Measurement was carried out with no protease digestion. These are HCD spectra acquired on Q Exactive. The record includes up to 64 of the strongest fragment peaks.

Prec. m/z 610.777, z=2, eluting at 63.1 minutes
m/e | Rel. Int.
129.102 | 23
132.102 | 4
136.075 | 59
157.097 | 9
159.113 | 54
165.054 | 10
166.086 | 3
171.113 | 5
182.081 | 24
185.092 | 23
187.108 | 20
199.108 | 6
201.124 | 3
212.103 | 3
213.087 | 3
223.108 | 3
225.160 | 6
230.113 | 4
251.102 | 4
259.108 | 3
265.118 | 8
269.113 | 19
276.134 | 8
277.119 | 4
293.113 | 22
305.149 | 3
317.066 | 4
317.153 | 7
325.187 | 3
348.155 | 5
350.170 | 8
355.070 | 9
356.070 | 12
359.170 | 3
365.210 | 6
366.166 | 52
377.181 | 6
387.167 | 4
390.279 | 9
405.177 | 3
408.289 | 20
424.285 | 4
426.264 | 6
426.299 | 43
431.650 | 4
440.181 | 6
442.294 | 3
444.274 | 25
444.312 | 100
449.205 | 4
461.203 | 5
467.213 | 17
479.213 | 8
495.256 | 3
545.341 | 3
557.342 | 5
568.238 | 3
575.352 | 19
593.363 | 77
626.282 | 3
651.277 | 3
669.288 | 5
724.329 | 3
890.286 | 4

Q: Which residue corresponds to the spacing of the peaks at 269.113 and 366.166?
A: gap=97.053; residue=proline (P); residue mass=97.053

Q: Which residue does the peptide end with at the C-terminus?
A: Tyrosine [Y].

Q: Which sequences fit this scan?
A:
* SVYEFQTPSY | 0.99

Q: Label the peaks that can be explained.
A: y1 (182.081), y2 (269.113), y3 (366.166), y4 (467.213), b2 (187.108), b3 (350.170), b4 (479.213), b5 (626.282), y2-H2O (251.102), y3-H2O (348.155), y4-H2O (449.205), y6-H2O (724.329), b4-H2O (461.203), a2 (159.113), internal-FQT-H2O (359.170), internal-FQT (377.181), internal-EFQ-H2O (387.167), internal-EFQ (405.177), internal-YEF (440.181), internal-YEFQ (568.238), imm Y (136.075)

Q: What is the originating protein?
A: DNA-binding protein RFX7 (RFX7, Q2KHR2), residues 1307 to 1316.

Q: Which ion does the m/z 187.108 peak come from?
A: m/z 187.108: b2, the first 2 residues (SV), charge 1+.